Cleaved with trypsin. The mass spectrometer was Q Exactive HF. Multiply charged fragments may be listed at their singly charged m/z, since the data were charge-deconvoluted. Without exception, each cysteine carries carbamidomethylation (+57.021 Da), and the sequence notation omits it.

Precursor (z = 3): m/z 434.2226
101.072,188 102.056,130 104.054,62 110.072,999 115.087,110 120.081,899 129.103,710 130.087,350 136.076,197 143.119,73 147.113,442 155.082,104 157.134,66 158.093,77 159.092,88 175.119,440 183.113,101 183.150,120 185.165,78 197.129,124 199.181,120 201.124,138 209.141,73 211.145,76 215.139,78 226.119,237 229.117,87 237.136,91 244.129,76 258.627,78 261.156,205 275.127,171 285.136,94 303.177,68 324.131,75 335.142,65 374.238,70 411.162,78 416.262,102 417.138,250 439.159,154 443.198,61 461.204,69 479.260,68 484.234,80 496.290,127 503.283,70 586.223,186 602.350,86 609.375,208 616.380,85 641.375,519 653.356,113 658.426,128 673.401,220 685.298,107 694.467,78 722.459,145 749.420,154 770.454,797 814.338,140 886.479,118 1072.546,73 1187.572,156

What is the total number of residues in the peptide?
Length: 11 residues.

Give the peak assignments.
110.072  immonium H
120.081  immonium F
129.103  y1-H2O
147.113  y1
130.087  y1-NH3
261.156  y2
1187.572  y10
439.159  int DDAH
749.420  y6
201.124  a2
102.056  immonium E
886.479  y7
229.117  b2
602.350  y5
244.129  y2-NH3
324.131  int DAH
1072.546  y9
374.238  y3
503.283  y4
479.260  y8²⁺

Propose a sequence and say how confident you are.
LDDAHFVELNK
Confidence: 99%

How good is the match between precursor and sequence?
The calculated m/z comes out at 434.2226, for an error of 0.0 ppm.

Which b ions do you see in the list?
b2.